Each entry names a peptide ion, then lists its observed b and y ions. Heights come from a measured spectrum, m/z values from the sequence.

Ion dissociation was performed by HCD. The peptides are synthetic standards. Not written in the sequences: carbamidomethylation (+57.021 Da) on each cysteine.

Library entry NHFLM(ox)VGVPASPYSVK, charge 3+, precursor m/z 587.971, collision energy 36
(147.113, 20.0) (y1)
(246.181, 2.0) (y2)
(252.109, 44.0) (b2)
(330.152, 50.0) (b5 2+)
(333.213, 22.0) (y3)
(376.203, 10.0) (y7 2+)
(379.686, 3.0) (b6 2+)
(399.178, 45.0) (b3)
(408.197, 10.0) (b7 2+)
(424.729, 22.0) (y8 2+)
(496.277, 3.0) (y4)
(512.262, 67.0) (b4)
(593.329, 58.0) (y5)
(659.297, 74.0) (b5)
(680.361, 43.0) (y6)
(682.368, 3.0) (y13 2+)
(751.398, 40.0) (y7)
(758.365, 10.0) (b6)
(815.387, 46.0) (b7)
(848.451, 100.0) (y8)
(914.455, 4.0) (b8)

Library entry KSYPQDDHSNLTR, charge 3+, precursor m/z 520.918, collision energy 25
(421.709, 42.8) (y7 2+)
(590.326, 14.3) (y5)
(591.779, 100.0) (y10 2+)
(673.310, 28.6) (y11 2+)
(716.826, 85.7) (y12 2+)

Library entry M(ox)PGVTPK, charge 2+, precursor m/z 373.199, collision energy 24
(147.113, 17.0) (y1)
(244.166, 66.0) (y2)
(245.095, 21.0) (b2)
(299.682, 43.0) (y6 2+)
(302.117, 4.0) (b3)
(345.213, 35.0) (y3)
(401.185, 6.0) (b4)
(444.282, 8.0) (y4)
(501.303, 69.0) (y5)
(502.233, 15.0) (b5)
(598.356, 100.0) (y6)
(599.286, 2.0) (b6)

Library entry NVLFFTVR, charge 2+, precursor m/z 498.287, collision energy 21
(214.119, 43.0) (b2)
(327.203, 19.0) (b3)
(375.235, 4.0) (y3)
(391.732, 3.0) (y6 2+)
(474.271, 3.0) (b4)
(522.303, 18.0) (y4)
(669.372, 48.0) (y5)
(782.456, 100.0) (y6)

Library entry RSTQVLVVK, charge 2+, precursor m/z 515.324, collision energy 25
(147.113, 40.0) (y1)
(246.181, 45.0) (y2)
(286.661, 3.0) (b5 2+)
(343.203, 31.0) (b6 2+)
(345.250, 11.0) (y3)
(392.737, 29.0) (b7 2+)
(442.272, 6.0) (b8 2+)
(458.334, 5.0) (y4)
(473.247, 2.0) (b4)
(572.315, 21.0) (b5)
(685.399, 44.0) (b6)
(685.461, 2.0) (y6)
(784.468, 100.0) (b7)
(873.540, 3.0) (y8)
(883.536, 62.0) (b8)

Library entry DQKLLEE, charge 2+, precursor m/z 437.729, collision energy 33
(148.060, 100.0) (y1)
(243.140, 20.0) (b4 2+)
(244.093, 27.0) (b2)
(277.103, 9.0) (y2)
(372.188, 17.0) (b3)
(390.187, 4.0) (y3)
(485.272, 39.0) (b4)
(503.271, 1.0) (y4)
(598.356, 18.0) (b5)
(631.366, 28.0) (y5)
(727.398, 5.0) (b6)

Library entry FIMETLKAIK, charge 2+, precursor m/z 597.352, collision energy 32
(147.113, 20.0) (y1)
(260.197, 4.0) (y2)
(261.160, 54.0) (b2)
(331.234, 9.0) (y3)
(392.200, 3.0) (b3)
(459.329, 9.0) (y4)
(467.276, 28.0) (y8 2+)
(521.243, 2.0) (b4)
(523.818, 13.0) (y9 2+)
(572.413, 7.0) (y5)
(622.291, 2.0) (b5)
(673.461, 20.0) (y6)
(735.375, 1.0) (b6)
(802.503, 31.0) (y7)
(933.544, 100.0) (y8)
(1046.628, 4.0) (y9)
(1047.591, 5.0) (b9)